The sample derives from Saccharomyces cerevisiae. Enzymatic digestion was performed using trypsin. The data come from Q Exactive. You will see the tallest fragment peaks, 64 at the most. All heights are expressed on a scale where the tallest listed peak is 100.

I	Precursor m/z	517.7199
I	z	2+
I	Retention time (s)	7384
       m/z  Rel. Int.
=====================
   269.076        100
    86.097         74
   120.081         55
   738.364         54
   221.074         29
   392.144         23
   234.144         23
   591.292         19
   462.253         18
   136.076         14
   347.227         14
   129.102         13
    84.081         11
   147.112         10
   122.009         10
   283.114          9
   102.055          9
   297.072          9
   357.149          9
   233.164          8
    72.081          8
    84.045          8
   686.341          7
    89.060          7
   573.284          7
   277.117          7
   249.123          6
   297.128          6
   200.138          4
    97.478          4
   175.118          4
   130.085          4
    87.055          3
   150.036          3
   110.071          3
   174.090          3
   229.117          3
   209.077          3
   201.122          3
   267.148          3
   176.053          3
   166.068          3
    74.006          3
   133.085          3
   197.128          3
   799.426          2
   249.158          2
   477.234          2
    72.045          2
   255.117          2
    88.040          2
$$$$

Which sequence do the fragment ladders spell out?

With m/z 517.7199 and charge 2+, the precursor has a neutral mass of 1033.425 Da.

y series | from C-terminus | start H2O + H+ (19.018):
y1 147.112: +128.094 = K
y2 234.144: +87.032 = S
y3 347.227: +113.083 = L/I
y4 462.253: +115.026 = D
y5 591.292: +129.039 = E
y6 738.364: +147.072 = F
Difference between MH+ and the last y ion: 296.07 = a gap that fits C(+45.99) + F (order open)

The steps fix <gap 296.07>FEDLSK, where a mass stands for residues that they leave open. L stands for leucine or isoleucine, which have the same mass.

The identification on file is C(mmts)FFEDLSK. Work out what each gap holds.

296.07 = C(mmts)F (calculated 296.065)
Calculated mass 1033.425 Da; observed 1033.425 Da.

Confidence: 0.99
Fragment annotation:
  147.112 y_1
  234.144 y_2
  347.227 y_3
  462.253 y_4
  591.292 y_5
  738.364 y_6
  297.072 b_2
  129.102 y_1-H2O
  130.085 y_1-NH3
  573.284 y_5-H2O
  122.009 a_1
  269.076 a_2
  201.122 internal-LS
  229.117 internal-DL
  249.123 internal-FE-CO
  277.117 internal-FE
  392.144 internal-FED
  84.045 imm(E-H2O)
  84.081 imm(K-NH3)
  86.097 imm(L/I)
  88.040 imm(D)
  102.055 imm(E)
  120.081 imm(F)